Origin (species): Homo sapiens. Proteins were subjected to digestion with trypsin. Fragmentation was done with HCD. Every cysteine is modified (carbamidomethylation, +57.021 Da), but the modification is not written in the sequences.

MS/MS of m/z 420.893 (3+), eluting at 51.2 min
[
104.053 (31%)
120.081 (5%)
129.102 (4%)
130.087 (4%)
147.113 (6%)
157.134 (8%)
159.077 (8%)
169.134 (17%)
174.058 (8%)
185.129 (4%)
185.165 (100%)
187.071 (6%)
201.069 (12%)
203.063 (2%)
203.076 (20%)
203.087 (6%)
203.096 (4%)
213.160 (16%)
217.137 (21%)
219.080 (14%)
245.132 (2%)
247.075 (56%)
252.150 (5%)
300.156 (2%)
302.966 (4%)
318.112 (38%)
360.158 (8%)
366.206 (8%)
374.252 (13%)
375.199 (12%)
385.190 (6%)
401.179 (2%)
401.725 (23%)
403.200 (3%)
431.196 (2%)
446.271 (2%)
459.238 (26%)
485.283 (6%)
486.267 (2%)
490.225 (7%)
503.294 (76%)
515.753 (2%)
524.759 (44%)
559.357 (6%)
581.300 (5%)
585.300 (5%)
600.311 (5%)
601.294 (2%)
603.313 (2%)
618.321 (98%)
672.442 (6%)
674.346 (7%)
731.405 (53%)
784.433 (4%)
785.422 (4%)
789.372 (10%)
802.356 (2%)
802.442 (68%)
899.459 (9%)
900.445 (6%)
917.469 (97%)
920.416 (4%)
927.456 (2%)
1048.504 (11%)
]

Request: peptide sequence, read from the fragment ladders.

Taking the precursor at m/z 420.893 with its charge of 3+, we get a neutral mass of 1259.657 Da.

y ladder (C-terminus first), start = water + proton (19.018):
y1 147.113: +128.095 = K
y3 374.252: +227.139 = a mass that would fit A + R, or L/I + N, or Q + V
y4 503.294: +129.042 = E
y5 618.321: +115.027 = D
y6 731.405: +113.084 = L/I
y7 802.442: +71.037 = A
y8 917.469: +115.027 = D
y9 1048.504: +131.035 = M
MH+ exceeds the last y ion by 212.16, corresponding to a mass that would fit L/I + V

Combined: <gap 212.16>MDALDE<gap 227.139>K. These steps give only the mass of each gap. L is written for L/I.

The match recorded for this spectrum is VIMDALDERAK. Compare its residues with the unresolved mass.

VI accounts for the 212.16 gap (calc. 212.152).
RA accounts for the 227.139 gap (calc. 227.138).
Its calculated mass is 1259.654 Da, and the precursor gives 1259.657.

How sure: 99%
Matched peaks: 147.113: y_1, 374.252: y_3, 503.294: y_4, 252.150: y_4++, 618.321: y_5, 731.405: y_6, 366.206: y_6++, 802.442: y_7, 401.725: y_7++, 917.469: y_8, 459.238: y_8++, 1048.504: y_9, 524.759: y_9++, 581.300: y_10++, 213.160: b_2, 129.102: y_1-H2O, 130.087: y_1-NH3, 485.283: y_4-H2O, 486.267: y_4-NH3, 600.311: y_5-H2O, 601.294: y_5-NH3, 784.433: y_7-H2O, 785.422: y_7-NH3, 899.459: y_8-H2O, 900.445: y_8-NH3, 515.753: y_9-H2O++, 185.165: a_2, 157.134: int(AL-CO), 159.077: int(DA-CO), 185.129: int(AL), 187.071: int(DA), 217.137: int(IM-CO), 219.080: int(MD-CO), 245.132: int(IM), 247.075: int(MD), 300.156: int(DAL), 318.112: int(MDA), 360.158: int(IMD), 401.179: int(DER), 431.196: int(IMDA), 104.053: imm(M)